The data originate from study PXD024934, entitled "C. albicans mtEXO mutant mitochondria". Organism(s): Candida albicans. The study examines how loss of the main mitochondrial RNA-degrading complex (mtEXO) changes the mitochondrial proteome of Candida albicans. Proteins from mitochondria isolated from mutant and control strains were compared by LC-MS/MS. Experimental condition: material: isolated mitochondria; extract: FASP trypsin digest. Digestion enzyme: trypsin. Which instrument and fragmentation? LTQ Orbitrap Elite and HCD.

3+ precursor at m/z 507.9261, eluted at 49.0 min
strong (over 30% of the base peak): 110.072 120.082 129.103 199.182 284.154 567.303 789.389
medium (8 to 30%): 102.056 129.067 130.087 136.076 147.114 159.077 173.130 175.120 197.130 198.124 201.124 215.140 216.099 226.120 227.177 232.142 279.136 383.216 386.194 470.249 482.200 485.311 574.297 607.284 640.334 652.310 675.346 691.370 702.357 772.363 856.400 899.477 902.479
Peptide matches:
#1 DGAHTIGFGVPSHAR [secure, 99%]
Calculated monoisotopic mass: 1520.7484 Da
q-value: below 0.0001
From protein: Uncharacterized protein (CAALFM_C303210WA, Q5AEE8)
Location: 295-309
Taxon: Candida albicans
Order taken from the database: D1-T5, I6-G7, F8-G9, H13-A14
Annotation: 110.072 -> imm. H | 120.082 -> imm. F | 175.120 -> y1 | 216.099 -> a3 | 284.154 -> y5++ | 383.216 -> y3 | 470.249 -> y4 | 482.200 -> b5 | 567.303 -> y5 | 652.310 -> b7 | 856.400 -> b9
Probably mixed in: LLNTNIDGR, charge 2, m/z 508.28; its peaks: 227.177 -> b2 | 232.142 -> y2 | 574.297 -> y5 | 675.346 -> y6 | 789.389 -> y7 | 902.479 -> y8